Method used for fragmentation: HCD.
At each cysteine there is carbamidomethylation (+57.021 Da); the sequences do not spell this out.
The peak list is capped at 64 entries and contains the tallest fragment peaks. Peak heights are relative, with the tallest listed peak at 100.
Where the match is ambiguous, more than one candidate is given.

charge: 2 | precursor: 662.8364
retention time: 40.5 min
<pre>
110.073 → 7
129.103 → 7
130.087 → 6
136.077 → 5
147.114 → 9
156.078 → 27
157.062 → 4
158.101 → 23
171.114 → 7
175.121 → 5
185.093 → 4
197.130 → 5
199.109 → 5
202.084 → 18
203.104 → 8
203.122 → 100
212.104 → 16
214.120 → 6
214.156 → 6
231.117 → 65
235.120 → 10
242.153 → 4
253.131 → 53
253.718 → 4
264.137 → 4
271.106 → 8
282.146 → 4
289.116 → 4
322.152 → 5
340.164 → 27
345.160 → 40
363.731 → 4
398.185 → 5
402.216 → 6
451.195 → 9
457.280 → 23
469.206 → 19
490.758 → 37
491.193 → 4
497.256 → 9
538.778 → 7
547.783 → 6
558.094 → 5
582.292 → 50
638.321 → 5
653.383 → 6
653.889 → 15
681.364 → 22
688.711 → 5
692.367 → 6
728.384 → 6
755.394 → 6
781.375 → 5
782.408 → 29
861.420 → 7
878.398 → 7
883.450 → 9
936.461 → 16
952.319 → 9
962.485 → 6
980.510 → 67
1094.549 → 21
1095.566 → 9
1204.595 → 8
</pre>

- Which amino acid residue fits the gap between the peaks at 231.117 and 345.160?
  The step is 114.043; asparagine (N) has residue mass 114.043 and matches it.

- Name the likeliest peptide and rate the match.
  MVNPTTVLESPH (99%)

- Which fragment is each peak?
  156.078 is y(1)+; 253.131 is y(2)+; 340.164 is y(3)+; 469.206 is y(4)+; 582.292 is y(5)+; 681.364 is y(6)+; 782.408 is y(7)+; 883.450 is y(8)+; 980.510 is y(9)+; 490.758 is y(9)++; 1094.549 is y(10)+; 547.783 is y(10)++; 231.117 is b(2)+; 345.160 is b(3)+; 235.120 is y(2)-H2O+; 322.152 is y(3)-H2O+; 451.195 is y(4)-H2O+; 538.778 is y(10)-H2O++; 203.122 is a(2)+; 171.114 is int. PT-CO; 185.093 is int. SP; 199.109 is int. PT; 203.104 is int. TT; 212.104 is int. NP; 214.120 is int. VN; 110.073 is Imm-H

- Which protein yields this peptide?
  E3 ubiquitin-protein ligase HUWE1 (HUWE1, Q7Z6Z7), residues 1209 to 1220.

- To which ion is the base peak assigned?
  The ion a(2)+ gives the peak at m/z 203.122; it corresponds to the first 2 residues (MV), charge 1+, minus CO.

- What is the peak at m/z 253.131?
  Peak at m/z 253.131, assigned y(2)+: the last 2 residues (PH), charge 1+.

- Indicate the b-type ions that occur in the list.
  b2 and b3.